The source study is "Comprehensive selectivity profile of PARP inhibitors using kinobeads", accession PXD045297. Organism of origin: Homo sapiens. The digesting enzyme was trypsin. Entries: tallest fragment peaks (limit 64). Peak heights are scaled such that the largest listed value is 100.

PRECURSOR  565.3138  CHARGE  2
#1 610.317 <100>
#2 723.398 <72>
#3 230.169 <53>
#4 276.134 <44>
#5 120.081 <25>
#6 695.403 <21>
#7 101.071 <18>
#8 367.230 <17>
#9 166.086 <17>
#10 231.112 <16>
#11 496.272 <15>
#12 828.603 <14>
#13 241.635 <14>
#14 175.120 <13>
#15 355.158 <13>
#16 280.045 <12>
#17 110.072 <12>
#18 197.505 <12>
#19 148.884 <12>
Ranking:
1. [TMT6plex]-HENILQF - low, 50%
2. [TMT6plex]-HENLLQF - low, 50%
Mass alone cannot separate the I and L versions.
Observed mass: 1128.613 Da
Annotated peaks for the first candidate: 610.317 [b3+]; 723.398 [b4+]; 230.169 [whole tag]; 276.134 [y2-H2O+]; 120.081 [immonium F]; 695.403 [a4+]; 101.071 [immonium Q]; 367.230 [b1+]; 166.086 [y1+]; 496.272 [b2+]; 110.072 [immonium H]